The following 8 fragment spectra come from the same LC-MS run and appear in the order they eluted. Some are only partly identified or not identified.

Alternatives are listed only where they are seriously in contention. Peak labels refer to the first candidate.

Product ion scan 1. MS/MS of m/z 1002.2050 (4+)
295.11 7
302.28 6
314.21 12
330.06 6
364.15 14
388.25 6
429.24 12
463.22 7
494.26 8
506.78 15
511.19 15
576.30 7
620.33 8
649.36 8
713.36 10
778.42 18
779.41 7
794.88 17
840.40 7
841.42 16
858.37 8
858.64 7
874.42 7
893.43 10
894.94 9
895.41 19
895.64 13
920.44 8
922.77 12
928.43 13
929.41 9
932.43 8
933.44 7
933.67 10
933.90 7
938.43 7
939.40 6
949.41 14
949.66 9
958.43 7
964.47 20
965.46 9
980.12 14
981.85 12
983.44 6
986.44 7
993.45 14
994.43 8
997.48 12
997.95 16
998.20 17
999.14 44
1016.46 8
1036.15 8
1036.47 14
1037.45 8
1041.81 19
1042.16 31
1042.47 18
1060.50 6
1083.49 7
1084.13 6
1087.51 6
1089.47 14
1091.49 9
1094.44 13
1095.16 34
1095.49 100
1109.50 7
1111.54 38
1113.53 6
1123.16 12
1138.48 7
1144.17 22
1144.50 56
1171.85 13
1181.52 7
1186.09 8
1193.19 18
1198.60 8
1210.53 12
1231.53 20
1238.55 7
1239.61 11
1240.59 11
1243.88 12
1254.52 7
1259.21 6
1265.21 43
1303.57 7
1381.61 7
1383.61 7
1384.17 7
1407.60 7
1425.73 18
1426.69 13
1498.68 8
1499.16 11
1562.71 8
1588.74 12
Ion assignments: 388.25 y3, 649.36 y5, 778.42 y6, 893.43 y7, 964.47 y8, 1111.54 y9, 620.33 y10 2+, 713.36 y12 2+, 1588.74 y13, 794.88 y13 2+, 894.94 y15 2+, 922.77 y25 3+, 980.12 y27 3+, 999.14 y28 3+, 1041.81 y29 3+, 1095.16 y30 3+, 1144.17 y31 3+, 1193.19 y32 3+, 1231.53 y33 3+, 1265.21 y34 3+, 314.21 b3, 429.24 b4, 576.30 b5, 1144.50 y21-NH3 2+, 997.95 precursor-NH3 4+, 364.15 TDF internal, 463.22 IYGE internal, 511.19 TDFM(ox) internal, 998.20 precursor-NH3 4+ isotope, 1095.49 y30 3+ isotope
Sequence: VITDFM(ox)C(cam)QGGDFTRGN(deam)GTGGESIYGEKFADENFQLK
Certainty: moderate
Alternatives: VITDFM(ox)C(cam)QGGDFTRGNGTGGESIYGEKFADENFQLK via the M+1 peak - very weak; VITDFM(ox)C(cam)Q(deam)GGDFTRGNGTGGESIYGEKFADENFQLK - very weak

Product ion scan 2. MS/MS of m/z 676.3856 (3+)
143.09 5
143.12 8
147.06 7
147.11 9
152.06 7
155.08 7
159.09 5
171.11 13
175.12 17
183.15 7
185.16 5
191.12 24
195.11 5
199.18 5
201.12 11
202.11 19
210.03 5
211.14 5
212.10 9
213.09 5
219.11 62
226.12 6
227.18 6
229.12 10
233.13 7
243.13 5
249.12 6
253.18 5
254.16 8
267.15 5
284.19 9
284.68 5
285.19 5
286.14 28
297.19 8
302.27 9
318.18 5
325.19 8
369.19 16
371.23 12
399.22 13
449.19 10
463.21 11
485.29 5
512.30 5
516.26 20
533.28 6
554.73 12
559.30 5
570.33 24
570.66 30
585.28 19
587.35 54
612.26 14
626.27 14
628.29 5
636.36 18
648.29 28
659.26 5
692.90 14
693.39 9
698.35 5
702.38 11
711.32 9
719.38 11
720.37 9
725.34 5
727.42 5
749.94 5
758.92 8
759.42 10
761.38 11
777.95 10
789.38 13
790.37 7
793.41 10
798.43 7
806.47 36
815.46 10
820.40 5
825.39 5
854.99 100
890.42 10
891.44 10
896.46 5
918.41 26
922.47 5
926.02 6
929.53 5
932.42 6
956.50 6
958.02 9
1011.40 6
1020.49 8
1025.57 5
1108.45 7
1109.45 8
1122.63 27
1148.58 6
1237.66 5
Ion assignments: 175.12 y1, 587.35 y5, 702.38 y6, 636.36 y12 2+, 692.90 y13 2+, 777.95 y15 2+, 806.47 y16 2+, 854.99 y17 2+, 219.11 b2, 318.18 b3, 570.33 y5-NH3, 191.12 a2, 212.10 PGG internal, 325.19 AVPG internal
Sequence: FAVPGGLIGVGTRVDPTLTR via the M+1 peak
Certainty: strong
Formula: C91H152N26O26

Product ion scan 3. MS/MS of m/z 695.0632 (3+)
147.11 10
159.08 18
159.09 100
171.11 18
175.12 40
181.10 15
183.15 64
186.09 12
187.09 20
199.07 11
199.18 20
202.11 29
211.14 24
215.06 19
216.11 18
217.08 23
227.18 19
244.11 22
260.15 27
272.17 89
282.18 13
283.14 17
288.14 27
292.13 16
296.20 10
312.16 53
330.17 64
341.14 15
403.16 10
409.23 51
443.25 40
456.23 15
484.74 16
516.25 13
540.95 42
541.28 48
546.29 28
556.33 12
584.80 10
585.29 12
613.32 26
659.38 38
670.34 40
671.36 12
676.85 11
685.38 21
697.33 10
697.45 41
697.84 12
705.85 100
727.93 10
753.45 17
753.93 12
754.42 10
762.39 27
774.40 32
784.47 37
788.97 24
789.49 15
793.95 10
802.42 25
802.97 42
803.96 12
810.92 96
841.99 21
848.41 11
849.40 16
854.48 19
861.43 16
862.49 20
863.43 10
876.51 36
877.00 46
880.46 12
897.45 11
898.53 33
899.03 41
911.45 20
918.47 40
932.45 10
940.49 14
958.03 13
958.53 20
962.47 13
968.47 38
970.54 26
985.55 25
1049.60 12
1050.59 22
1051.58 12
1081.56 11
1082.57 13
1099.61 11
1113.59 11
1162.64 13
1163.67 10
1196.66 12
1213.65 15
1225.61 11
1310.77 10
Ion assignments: 175.12 y1, 784.47 y7, 970.54 y8, 727.93 y12 2+, 841.99 y14 2+, 898.53 y15 2+, 288.14 b2, 516.25 b4, 1196.66 y10-NH3, 260.15 a2, 159.09 immonium W, 899.03 y15 2+ isotope
Sequence: IC(pam)LDILKDKWSPALQIR
Certainty: moderate

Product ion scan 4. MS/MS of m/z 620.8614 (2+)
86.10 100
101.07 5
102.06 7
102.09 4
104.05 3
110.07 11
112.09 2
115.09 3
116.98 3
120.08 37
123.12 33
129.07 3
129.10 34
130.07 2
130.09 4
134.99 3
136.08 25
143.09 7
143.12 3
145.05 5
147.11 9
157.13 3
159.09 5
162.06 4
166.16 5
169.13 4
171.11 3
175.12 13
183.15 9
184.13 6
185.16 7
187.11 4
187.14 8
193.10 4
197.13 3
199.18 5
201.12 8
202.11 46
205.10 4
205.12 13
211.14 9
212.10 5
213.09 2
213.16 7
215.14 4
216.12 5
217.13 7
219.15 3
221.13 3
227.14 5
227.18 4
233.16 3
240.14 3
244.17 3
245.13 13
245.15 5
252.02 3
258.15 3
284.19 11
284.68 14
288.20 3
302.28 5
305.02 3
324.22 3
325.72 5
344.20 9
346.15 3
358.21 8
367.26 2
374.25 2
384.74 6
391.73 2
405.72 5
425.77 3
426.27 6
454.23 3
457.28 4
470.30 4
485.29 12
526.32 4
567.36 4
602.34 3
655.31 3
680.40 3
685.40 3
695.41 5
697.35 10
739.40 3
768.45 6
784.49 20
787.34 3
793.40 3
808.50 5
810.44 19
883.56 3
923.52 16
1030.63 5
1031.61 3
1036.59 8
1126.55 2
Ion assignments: 205.12 y2, 697.35 b6, 810.44 b7, 405.72 b7 2+, 923.52 b8, 1036.59 b9, 187.11 y2-H2O, 793.40 b7-NH3, 201.12 a2, 454.23 PENL internal, 680.40 PENLLL internal, 86.10 immonium L/I, 102.06 immonium E
Sequence: DLKPENLLLVS
Certainty: very weak

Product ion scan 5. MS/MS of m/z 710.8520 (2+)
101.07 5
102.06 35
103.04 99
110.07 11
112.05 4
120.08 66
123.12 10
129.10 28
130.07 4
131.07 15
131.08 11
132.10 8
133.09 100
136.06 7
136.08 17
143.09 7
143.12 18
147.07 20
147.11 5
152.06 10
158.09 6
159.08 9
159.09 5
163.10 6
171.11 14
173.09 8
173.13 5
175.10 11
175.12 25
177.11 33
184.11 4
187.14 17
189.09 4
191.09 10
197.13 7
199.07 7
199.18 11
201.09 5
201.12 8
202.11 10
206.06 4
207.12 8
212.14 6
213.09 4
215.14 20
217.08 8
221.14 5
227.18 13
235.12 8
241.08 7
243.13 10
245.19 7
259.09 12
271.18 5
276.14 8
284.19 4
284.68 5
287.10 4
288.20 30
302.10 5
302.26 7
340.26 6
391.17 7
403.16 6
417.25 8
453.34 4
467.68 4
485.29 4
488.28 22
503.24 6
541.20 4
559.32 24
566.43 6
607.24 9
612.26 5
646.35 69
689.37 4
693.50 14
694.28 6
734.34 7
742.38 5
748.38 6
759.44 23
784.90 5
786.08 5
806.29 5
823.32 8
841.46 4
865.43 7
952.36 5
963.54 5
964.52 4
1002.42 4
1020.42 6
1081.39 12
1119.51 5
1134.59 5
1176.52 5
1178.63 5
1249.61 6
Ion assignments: 132.10 y1, 245.19 y2, 215.14 b2, 734.34 b7, 1020.42 b10, 1119.51 b11, 1176.52 b12, 227.18 y2-H2O, 197.13 b2-H2O, 1002.42 b10-H2O, 187.14 a2, 102.06 immonium E, 120.08 immonium F
Sequence: TLDEGFAGDNVGIL
Certainty: moderate

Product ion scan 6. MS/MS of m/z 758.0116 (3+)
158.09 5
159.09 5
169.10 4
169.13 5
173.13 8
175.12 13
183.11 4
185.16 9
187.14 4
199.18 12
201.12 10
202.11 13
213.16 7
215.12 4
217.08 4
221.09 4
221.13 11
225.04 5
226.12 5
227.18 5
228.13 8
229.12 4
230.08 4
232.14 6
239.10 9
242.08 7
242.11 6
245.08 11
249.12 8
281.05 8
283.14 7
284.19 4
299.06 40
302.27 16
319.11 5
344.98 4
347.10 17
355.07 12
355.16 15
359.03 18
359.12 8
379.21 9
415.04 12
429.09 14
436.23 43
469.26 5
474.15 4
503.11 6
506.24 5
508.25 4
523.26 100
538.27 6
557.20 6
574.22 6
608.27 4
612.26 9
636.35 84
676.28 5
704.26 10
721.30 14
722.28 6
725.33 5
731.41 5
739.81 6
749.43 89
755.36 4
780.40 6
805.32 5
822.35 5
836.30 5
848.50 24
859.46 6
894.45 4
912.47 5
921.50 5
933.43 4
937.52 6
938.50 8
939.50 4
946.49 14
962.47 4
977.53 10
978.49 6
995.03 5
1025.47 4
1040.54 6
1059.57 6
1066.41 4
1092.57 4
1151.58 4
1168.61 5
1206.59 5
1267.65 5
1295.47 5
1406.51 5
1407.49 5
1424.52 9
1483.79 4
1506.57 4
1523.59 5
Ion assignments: 175.12 y1, 232.14 y2, 379.21 y3, 436.23 y4, 523.26 y5, 636.35 y6, 749.43 y7, 848.50 y8, 977.53 y9, 1092.57 y10, 1206.59 y11, 347.10 b3, 574.22 b5, 721.30 b6, 822.35 b7, 1066.41 b9, 1295.47 b11, 1424.52 b12, 1523.59 b13, 158.09 y1-NH3, 215.12 y2-NH3, 506.24 y5-NH3, 731.41 y7-H2O, 538.27 y10-NH3 2+, 557.20 b5-NH3, 704.26 b6-NH3, 805.32 b7-NH3, 1406.51 b12-H2O, 1407.49 b12-NH3, 1506.57 b13-NH3, 319.11 a3, 173.13 IS-CO internal, 183.11 IS-H2O internal, 185.16 VL-CO internal, 199.18 LI-CO internal, 201.12 IS internal, 213.16 VL internal, 217.08 TD internal, 221.13 FT-CO internal, 227.18 LI internal, 228.13 LN internal, 229.12 EV internal, 230.08 ND internal, 245.08 DE internal, 249.12 FT internal, 359.12 DEN internal
Sequence: DGC(pam)LNFTDENDEVLISGFGR
Certainty: moderate

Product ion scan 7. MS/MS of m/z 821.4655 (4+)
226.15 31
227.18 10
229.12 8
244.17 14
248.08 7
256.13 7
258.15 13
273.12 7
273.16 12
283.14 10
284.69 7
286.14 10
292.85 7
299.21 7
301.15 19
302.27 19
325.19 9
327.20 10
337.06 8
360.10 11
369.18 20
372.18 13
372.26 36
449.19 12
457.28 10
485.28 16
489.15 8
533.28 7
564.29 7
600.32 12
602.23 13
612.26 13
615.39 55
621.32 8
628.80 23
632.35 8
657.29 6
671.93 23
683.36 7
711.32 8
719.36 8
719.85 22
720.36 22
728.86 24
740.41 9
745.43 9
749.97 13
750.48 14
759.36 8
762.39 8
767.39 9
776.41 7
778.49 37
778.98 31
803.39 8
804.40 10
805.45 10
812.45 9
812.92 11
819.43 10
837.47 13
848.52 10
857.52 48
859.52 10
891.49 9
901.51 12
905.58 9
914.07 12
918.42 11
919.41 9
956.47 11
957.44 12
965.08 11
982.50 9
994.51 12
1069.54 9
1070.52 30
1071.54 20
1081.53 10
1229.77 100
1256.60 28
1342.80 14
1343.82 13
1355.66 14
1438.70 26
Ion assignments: 372.26 y3, 905.58 y8, 1229.77 y11, 615.39 y11 2+, 671.93 y12 2+, 749.97 y14 2+, 778.49 y15 2+, 857.52 y17 2+, 914.07 y18 2+, 360.10 b3, 489.15 b4, 602.23 b5, 957.44 b8, 1070.52 b9, 564.29 b10 2+, 1256.60 b11, 628.80 b11 2+, 1355.66 b12, 728.86 b13 2+, 848.52 y17-H2O 2+, 1438.70 b13-H2O, 719.85 b13-H2O 2+, 720.36 b13-NH3 2+, 776.41 b14-H2O 2+, 226.15 PK internal, 227.18 LL internal, 229.12 EV internal, 273.12 ASGG internal, 286.14 GEV internal, 301.15 SGGV internal, 325.19 LPN internal, 327.20 GGVL internal, 632.35 PNIHAV internal
Sequence: N(deam)DEELNKLLGEVTIASGGVLPNIHAVLLPKK
Certainty: strong
Formula: C147H248N38O46
Precursor mass error: +2.9 ppm

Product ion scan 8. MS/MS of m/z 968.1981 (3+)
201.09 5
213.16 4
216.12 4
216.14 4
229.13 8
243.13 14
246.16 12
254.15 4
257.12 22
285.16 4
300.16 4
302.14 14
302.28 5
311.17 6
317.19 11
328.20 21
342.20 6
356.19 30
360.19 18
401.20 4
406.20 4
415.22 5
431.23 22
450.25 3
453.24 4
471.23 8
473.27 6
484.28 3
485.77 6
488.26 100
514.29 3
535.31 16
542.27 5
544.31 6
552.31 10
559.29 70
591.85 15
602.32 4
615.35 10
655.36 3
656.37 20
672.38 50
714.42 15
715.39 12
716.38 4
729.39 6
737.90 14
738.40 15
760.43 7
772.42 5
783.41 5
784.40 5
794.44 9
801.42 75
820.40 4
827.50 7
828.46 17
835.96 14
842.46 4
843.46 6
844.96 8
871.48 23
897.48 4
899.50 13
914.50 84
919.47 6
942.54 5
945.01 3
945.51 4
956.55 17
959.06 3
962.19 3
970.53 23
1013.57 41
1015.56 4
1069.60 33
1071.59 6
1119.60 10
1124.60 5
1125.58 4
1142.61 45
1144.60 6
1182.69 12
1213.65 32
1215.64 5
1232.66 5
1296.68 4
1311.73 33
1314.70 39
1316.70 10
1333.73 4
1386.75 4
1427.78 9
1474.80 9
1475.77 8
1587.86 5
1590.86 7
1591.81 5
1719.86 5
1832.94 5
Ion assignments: 246.16 y2, 317.19 y3, 431.23 y4, 216.12 y4 2+, 488.26 y5, 559.29 y6, 672.38 y7, 801.42 y8, 914.50 y9, 1013.57 y10, 1142.61 y11, 1213.65 y12, 1314.70 y13, 1427.78 y14, 1590.86 y15, 285.16 b4, 356.19 b5, 552.31 b7, 828.46 b9, 899.50 b10, 970.53 b11, 1069.60 b12, 1182.69 b13, 1311.73 b14, 1474.80 b15, 229.13 y2-NH3, 471.23 y5-NH3, 542.27 y6-NH3, 655.36 y7-NH3, 783.41 y8-H2O, 784.40 y8-NH3, 897.48 y9-NH3, 1124.60 y11-H2O, 1125.58 y11-NH3, 1296.68 y13-H2O, 328.20 a5, 942.54 a11, 962.19 precursor-NH3 3+, 201.09 AE internal, 213.16 VL internal, 243.13 LE internal, 257.12 NAA internal, 300.16 AEV internal, 302.14 TAE internal, 342.20 VLE internal, 360.19 PVY internal, 401.20 TAEV internal, 406.20 LEY internal, 415.22 LTAE internal, 473.27 PVYL internal, 544.31 PVYLA internal, 615.35 PVYLAA internal
Sequence: VGAGAPVYLAAVLEYLTAEVLELAGNAAR via the M+1 peak
Certainty: very strong
Formula: C132H213N33O40

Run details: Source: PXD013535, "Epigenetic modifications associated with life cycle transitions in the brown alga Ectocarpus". Taxonomy: Ectocarpus siliculosus. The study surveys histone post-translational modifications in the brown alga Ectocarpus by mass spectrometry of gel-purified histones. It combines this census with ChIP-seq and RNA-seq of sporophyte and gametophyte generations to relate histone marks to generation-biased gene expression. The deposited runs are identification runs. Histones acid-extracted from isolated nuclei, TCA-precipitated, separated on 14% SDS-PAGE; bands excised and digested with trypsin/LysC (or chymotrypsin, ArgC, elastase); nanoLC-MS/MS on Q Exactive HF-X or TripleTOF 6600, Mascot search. Enzyme used for proteolysis: trypsin. These are HCD spectra acquired on Q Exactive HF-X.